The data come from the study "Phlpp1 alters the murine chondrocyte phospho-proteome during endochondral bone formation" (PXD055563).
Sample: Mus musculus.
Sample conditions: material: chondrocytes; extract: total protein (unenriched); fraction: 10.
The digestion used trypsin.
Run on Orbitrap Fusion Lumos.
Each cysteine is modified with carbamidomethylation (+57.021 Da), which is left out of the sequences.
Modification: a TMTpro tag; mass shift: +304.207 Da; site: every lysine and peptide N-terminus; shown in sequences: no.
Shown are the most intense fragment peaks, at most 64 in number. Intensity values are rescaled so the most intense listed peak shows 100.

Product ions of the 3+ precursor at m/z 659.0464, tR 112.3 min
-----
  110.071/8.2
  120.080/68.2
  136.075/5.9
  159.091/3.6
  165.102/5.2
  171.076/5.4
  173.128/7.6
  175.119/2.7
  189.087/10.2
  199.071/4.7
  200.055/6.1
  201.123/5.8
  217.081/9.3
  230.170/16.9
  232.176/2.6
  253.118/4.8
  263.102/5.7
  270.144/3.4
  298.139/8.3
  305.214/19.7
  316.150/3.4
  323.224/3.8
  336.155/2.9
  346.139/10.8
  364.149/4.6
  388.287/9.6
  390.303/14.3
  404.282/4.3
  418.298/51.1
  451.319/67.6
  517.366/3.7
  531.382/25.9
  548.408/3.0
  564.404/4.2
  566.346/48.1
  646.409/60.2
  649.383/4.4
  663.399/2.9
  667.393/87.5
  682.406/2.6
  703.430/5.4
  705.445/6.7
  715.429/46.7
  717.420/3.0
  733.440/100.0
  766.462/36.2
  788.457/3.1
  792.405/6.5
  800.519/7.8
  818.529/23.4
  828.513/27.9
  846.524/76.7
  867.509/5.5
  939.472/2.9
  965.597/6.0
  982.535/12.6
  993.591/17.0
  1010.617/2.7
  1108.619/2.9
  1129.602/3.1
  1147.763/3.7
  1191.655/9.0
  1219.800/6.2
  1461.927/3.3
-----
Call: IIDSLFN[+0.9840]TVTDK [very strong]
Chemical formula: C77[13C]14H149N15[15N]4O28; Calculated monoisotopic mass: 1974.1171 Da; Share of listed intensity explained: 86%; Backbone bonds with an ion: 11 of 11; Protein: UDP-glucose 6-dehydrogenase (Ugdh, O70475); Residues: 318-329; Organism: Mus musculus; Measured neutral mass: 1974.117 Da
Marked peaks: 120.080: imm. F | 173.128: SL-28 internal | 189.087: N[+0.9840]T-28 internal | 199.071: N[+0.9840]T-18 internal | 201.123: SL internal | 217.081: N[+0.9840]T internal | 263.102: FN[+0.9840] internal | 298.139: IDS-18 internal | 305.214: cleaved tag | 316.150: IDS internal | 346.139: FN[+0.9840]T-18 internal | 364.149: FN[+0.9840]T internal | 390.303: a1 | 418.298: b1 | 451.319: y1 | 531.382: b2 | 566.346: y2 | 646.409: b3 | 649.383: y3-18 | 667.393: y3 | 705.445: a4 | 715.429: b4-18 | 733.440: b4 | 766.462: y4 | 818.529: a5 | 828.513: b5-18 | 846.524: b5 | 867.509: y5 | 965.597: a6 | 982.535: y6 | 993.591: b6 | 1108.619: b7 | 1129.602: y7 | 1191.655: b8-18